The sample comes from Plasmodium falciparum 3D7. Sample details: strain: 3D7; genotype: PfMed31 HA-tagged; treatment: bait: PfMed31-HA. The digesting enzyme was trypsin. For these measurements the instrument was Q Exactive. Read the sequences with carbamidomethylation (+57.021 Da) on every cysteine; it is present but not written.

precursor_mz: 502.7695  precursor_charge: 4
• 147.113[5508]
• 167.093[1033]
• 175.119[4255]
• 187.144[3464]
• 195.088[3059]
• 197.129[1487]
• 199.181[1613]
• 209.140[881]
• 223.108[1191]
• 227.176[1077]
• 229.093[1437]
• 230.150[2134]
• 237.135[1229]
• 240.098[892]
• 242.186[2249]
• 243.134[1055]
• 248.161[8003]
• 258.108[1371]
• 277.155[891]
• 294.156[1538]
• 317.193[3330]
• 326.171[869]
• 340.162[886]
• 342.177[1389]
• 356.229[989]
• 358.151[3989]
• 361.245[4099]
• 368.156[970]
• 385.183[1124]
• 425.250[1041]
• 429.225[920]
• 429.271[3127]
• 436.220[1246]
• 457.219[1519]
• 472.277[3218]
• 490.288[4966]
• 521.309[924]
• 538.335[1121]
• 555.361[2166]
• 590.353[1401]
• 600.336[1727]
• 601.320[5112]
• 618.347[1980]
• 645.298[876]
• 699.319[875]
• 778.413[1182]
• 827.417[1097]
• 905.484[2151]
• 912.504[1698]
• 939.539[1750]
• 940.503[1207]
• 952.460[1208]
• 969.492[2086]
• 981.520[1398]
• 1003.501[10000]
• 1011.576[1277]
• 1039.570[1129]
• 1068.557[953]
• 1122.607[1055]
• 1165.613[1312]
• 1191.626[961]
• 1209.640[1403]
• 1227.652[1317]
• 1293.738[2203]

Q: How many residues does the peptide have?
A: Number of residues: 17.

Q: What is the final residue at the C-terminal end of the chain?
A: Lysine, i.e. K.

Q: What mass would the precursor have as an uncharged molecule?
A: That works out to 2007.049 Da: (m/z − 1.00728) × 4.

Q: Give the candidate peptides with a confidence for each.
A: {"LKNNLYGHVTSYQELTK": "99%"}

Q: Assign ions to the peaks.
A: 147.113 is y1 | 230.150 is y2-H2O | 237.135 is y4-NH3++ | 242.186 is b2 | 248.161 is y2 | 294.156 is internal-GHV | 342.177 is internal-NNL | 356.229 is b3 | 358.151 is internal-YGH | 361.245 is y3 | 457.219 is internal-YGHV | 472.277 is y4-H2O | 490.288 is y4 | 600.336 is y5-H2O | 601.320 is y5-NH3 | 618.347 is y5 | 912.504 is a8 | 940.503 is b8 | 952.460 is y8-NH3 | 969.492 is y8 | 1011.576 is a9 | 1039.570 is b9 | 1068.557 is y9 | 1122.607 is b10-H2O | 1209.640 is b11-H2O | 1227.652 is b11

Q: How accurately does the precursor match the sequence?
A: Against the calculated m/z of 502.7679, the error is +3.2 ppm.

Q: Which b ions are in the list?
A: b2, b3, b8, b9 and b11.